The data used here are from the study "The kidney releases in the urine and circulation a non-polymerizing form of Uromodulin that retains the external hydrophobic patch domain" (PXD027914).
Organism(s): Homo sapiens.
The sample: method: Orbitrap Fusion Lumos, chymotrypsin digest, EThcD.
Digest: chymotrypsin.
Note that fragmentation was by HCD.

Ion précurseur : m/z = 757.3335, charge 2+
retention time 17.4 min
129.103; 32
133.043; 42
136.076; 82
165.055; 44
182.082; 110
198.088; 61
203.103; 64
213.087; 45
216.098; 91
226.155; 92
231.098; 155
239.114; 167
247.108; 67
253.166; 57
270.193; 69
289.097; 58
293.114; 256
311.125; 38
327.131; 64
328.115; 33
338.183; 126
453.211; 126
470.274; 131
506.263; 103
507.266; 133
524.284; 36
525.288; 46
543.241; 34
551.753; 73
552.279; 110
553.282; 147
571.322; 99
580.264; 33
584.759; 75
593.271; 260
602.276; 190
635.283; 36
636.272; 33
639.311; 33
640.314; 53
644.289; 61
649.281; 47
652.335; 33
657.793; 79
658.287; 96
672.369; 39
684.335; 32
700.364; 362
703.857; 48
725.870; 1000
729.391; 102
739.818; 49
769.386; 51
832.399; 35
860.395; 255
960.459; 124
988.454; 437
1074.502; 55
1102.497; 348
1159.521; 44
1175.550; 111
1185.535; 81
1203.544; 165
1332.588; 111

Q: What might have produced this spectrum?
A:
1. IRAETEC[+57.0215]QNTEY	secure

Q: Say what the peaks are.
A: 133.043 (imm. C(cam)), 136.076 (imm. Y), 182.082 (y1), 198.088 (int NT-H2O), 203.103 (int ET-CO), 213.087 (int ET-H2O), 216.098 (int NT), 231.098 (int ET), 253.166 (b2-NH3), 270.193 (b2), 289.097 (int C[+57.0215]Q), 293.114 (y2-H2O), 311.125 (y2), 470.274 (b4), 543.241 (b9-NH3 2+), 551.753 (b9 2+), 571.322 (b5), 593.271 (b10-H2O 2+), 602.276 (b10 2+), 657.793 (b11-H2O 2+), 658.287 (b11-NH3 2+), 672.369 (a6), 700.364 (b6), 832.399 (a7), 860.395 (b7), 960.459 (a8), 988.454 (b8), 1074.502 (a9), 1102.497 (b9), 1175.550 (a10), 1185.535 (b10-H2O), 1203.544 (b10), 1332.588 (b11)

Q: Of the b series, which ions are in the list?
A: b2, b4, b5, b6, b7, b8, b9, b10 and b11.